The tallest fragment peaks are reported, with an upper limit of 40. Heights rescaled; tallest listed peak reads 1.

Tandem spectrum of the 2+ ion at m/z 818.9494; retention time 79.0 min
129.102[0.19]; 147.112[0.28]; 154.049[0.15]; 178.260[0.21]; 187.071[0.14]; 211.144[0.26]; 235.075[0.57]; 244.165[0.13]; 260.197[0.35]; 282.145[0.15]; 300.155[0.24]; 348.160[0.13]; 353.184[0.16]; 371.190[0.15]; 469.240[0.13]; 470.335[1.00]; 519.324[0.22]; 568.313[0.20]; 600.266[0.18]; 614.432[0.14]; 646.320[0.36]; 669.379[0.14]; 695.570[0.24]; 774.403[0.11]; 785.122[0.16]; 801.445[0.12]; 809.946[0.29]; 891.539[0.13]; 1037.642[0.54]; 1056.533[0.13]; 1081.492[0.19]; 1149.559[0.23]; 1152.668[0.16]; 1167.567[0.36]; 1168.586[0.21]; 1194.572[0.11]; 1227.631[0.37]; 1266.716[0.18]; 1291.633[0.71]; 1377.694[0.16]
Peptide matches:
#1 EGLANDPENKVPLIK [0.99]
Modifications: none
Calculated mass: 1635.8832 Da
Share of listed intensity explained: 58%
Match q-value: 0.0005
Termini: one end was not made by the enzyme
Order taken from the database: E1-G2, P7-V11, P12-L13
Ions assigned: 129.102 -> y1-18; 147.112 -> y1; 187.071 -> b2; 211.144 -> int. PL; 260.197 -> y2; 282.145 -> b3-18; 300.155 -> b3; 353.184 -> b4-18; 371.190 -> b4; 469.240 -> int. PENK; 470.335 -> y4; 519.324 -> y9^2+; 568.313 -> y10-17^2+; 600.266 -> b6; 669.379 -> y12^2+; 809.946 -> parent-18^2+; 1037.642 -> y9; 1149.559 -> b11-18; 1152.668 -> y10; 1167.567 -> b11; 1266.716 -> y11; 1377.694 -> b13

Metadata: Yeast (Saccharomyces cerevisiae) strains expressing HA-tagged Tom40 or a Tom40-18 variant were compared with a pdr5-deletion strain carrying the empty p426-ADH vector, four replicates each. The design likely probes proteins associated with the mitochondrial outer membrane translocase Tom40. Experimental condition: organism: Saccharomyces cerevisiae. The peptides come from proteins digested with trypsin. Note that fragmentation was by HCD.